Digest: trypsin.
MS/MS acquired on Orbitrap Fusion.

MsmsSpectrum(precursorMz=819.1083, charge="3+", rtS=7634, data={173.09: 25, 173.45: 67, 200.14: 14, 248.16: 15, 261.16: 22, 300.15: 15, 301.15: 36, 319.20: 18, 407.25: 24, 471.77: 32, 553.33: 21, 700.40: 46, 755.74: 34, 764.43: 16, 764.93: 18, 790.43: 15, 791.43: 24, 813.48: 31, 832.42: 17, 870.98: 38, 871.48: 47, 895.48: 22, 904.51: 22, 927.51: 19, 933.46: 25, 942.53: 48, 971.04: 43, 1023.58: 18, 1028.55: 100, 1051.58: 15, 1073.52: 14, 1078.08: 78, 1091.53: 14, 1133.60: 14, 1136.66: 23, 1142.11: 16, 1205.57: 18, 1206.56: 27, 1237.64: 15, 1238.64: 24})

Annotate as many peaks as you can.
- y2 +TK, 248.16
- y3 +A, 319.20
- y8, 895.48
- y9 +K, 1023.58
- y10 +L, 1136.66
- y13++ +YDI, 764.43
- y15++ +NV, 870.98
- y16++ +I, 927.51
- y17++ +S, 971.04
- y18++ +D, 1028.55
- y19++ +V, 1078.08
- y20++ +Q, 1142.11
- b2 +TA, 173.09
- b3 +Q, 301.15
- b10, 1091.53
- b11 +D, 1206.56
- y20-NH3++, 1133.60
- b10-H2O, 1073.52
- y13++ isotope, 764.93
- y15++ isotope, 871.48

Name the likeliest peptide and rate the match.
TAQVDSINVYDILKYNTVVATK
Estimated probability: 0.99

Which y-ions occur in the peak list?
y2, y3, y8, y9, y10, y13, y15, y16, y17, y18, y19 and y20.

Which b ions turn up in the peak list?
b2, b3, b10 and b11.

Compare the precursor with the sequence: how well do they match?
Calc. m/z 819.1075, error +1.0 ppm.